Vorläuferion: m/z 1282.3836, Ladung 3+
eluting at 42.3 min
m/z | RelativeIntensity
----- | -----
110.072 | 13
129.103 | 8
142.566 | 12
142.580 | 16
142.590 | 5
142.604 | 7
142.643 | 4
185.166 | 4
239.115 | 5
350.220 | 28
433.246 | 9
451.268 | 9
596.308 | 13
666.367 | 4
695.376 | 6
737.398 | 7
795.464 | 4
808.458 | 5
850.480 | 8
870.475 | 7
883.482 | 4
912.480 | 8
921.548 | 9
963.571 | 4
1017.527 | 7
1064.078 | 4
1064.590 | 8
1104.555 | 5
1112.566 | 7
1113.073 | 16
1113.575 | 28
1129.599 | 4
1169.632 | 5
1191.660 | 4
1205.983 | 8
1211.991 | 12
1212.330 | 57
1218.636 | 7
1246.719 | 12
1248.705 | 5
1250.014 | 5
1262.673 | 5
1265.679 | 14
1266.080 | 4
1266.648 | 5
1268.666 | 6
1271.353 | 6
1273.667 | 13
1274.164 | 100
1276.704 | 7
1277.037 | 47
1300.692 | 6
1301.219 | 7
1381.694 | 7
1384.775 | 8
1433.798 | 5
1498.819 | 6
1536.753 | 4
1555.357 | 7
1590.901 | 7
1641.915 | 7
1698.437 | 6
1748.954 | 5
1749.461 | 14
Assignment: VIHTNTALIDLLQRPGTPADWTGKPLDILVYGQTK
Conf.: fairly confident, 90%
Modified residues: none
Calculated monoisotopic mass: 3844.0887 Da
Error: +10.5 ppm
Organism: Nitratidesulfovibrio vulgaris
Neutral mass: 3844.129 Da
Residues whose order the peaks leave open: V1-H3, N5-T6, D10-L11, L12-D20, W21-K24, P25-D27, G32-K35
Peaks accounted for:
350.220: b3
596.308: y5
110.072: imm. H
1246.719: y11
451.268: b4
921.548: y8
433.246: y4
850.480: b8
129.103: y1-18
737.398: b7
1276.704: p-17^3
1698.437: b31-17^2
695.376: y6
1262.673: y23-17^2
808.458: y7
185.166: a2
666.367: b6
1064.078: b20^2
1191.660: b11
963.571: b9

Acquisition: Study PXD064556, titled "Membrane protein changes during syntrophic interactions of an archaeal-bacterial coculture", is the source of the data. The study's record names Nitratidesulfovibrio vulgaris str. Hildenborough and Methanococcus maripaludis S2. Recorded for this sample: material: whole cells; medium: CCMA medium, anaerobic, 37 °C; time: stationary phase. The digestion used trypsin. Instrument and fragmentation method: Orbitrap Exploris 480, HCD.